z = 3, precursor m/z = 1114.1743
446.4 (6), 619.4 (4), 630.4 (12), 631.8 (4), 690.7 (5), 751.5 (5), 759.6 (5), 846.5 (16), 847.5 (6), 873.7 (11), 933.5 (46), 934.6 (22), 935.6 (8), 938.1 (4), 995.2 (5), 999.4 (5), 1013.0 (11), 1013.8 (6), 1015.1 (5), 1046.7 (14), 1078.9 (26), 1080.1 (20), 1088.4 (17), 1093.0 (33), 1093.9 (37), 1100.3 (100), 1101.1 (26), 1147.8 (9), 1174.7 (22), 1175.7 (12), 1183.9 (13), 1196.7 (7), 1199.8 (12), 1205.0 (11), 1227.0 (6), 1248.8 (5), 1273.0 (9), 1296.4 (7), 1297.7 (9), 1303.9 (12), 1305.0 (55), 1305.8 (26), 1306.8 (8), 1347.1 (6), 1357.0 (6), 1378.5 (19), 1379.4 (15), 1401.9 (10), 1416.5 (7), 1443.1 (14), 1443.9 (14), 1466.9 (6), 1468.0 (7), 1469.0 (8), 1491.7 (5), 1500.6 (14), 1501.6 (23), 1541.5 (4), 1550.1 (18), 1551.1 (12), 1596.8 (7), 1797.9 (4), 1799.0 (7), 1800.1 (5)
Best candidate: (carb)-AKVDEFPLC(cam)GHM(ox)VSDEYEQLSSEALEAAR [tentative, 55%]; AK(carb)VDEFPLC(cam)GHM(ox)VSDEYEQLSSEALEAAR [speculative, 30%]
The peaks do not settle the modification site.
Precursor neutral mass: 3339.501 Da
Fragment matches under the best match:
446.4  y4
630.4  y6
759.6  y7
846.5  y8
847.5  y8 M+1
873.7  b15²⁺
933.5  y9
934.6  y9 M+1
938.1  b16²⁺
1046.7  y10
1147.8  b19²⁺
1174.7  y11
1175.7  y11 M+1
1199.8  y21²⁺
1205.0  b20²⁺
1297.7  b11
1303.9  y12
1305.0  y23²⁺
1347.1  b23-H2O²⁺
1378.5  y24²⁺
1443.1  y25²⁺
1466.9  y13
1500.6  y26²⁺
1550.1  y27²⁺
1797.9  y16

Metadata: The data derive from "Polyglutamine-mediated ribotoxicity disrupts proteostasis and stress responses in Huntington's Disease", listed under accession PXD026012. The study covers Homo sapiens and Mus musculus. Sample details: method: CID, ion trap MS/MS peak list (MaxQuant). The peptides come from proteins digested with trypsin. Expect fragment mass errors of up to 0.5 m/z.